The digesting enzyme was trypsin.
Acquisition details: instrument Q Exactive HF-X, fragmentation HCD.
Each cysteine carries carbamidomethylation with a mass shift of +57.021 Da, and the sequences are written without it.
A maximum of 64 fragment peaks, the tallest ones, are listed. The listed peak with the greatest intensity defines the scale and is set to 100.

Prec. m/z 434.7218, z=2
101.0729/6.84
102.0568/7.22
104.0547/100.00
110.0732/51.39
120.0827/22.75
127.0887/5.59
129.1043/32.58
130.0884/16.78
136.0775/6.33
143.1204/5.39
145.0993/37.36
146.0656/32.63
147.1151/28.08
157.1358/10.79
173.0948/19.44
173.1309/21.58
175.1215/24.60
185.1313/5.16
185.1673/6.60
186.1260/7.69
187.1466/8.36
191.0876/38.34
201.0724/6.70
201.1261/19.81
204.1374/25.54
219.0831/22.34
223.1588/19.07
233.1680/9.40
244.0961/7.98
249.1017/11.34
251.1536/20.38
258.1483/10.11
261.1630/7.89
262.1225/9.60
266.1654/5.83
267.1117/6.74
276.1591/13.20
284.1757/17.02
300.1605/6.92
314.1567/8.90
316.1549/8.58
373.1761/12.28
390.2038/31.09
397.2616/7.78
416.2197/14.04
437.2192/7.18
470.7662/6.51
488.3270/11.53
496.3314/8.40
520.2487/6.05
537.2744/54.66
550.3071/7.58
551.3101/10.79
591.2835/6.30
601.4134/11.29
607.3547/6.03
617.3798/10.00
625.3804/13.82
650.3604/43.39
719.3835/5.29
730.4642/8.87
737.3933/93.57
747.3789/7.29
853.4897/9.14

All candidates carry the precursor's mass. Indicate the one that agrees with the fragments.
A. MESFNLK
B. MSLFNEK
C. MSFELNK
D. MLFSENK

Selected: B, MSLFNEK. The matched b and y ions number 3 for A, 7 for B, 4 for C and 3 for D.

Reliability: 0.99
Fragment matches: 147.12 -> y1 +K, 276.16 -> y2 +E, 390.20 -> y3 +N, 537.27 -> y4 +F, 650.36 -> y5 +L, 737.39 -> y6 +S, 219.08 -> b2 +MS, 129.10 -> y1-H2O, 130.09 -> y1-NH3, 258.15 -> y2-H2O, 373.18 -> y3-NH3, 520.25 -> y4-NH3, 719.38 -> y6-H2O, 201.07 -> b2-H2O, 314.16 -> b3-H2O, 191.09 -> a2, 173.13 -> internal SL-CO, 201.13 -> internal SL, 233.17 -> internal LF-CO, 244.10 -> internal NE, 261.16 -> internal LF, 262.12 -> internal FN, 102.06 -> Imm-E, 104.05 -> Imm-M, 120.08 -> Imm-F